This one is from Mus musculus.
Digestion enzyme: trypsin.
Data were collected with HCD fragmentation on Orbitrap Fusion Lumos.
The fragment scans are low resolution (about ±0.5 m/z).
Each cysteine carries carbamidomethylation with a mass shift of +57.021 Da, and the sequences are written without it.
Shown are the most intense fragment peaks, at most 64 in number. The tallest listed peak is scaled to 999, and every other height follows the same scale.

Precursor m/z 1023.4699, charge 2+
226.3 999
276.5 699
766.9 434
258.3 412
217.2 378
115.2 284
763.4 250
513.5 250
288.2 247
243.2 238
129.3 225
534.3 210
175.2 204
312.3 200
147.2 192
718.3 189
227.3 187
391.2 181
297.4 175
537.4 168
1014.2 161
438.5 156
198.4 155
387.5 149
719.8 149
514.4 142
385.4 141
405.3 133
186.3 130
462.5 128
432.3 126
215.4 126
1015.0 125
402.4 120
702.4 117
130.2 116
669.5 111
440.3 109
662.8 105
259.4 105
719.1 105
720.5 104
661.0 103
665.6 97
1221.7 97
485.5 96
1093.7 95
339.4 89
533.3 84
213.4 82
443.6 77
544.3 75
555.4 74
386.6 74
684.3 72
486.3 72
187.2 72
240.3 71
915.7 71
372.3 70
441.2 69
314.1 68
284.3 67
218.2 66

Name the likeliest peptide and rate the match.
1. IEESGTEEARPEGQAADEK (0.99)

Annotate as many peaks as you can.
m/z 276.5: y2+
m/z 243.2: b2+
m/z 129.3: y1-H2O+
m/z 147.2: y1+
m/z 718.3: y7+
m/z 391.2: y3+
m/z 462.5: y4+
m/z 215.4: a2+
m/z 719.1: y7+ isotope
m/z 533.3: y5+
m/z 372.3: b3+

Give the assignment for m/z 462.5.
Ion: y4+. m/z: 462.5. Corresponds to the last 4 residues (ADEK), charge 1+.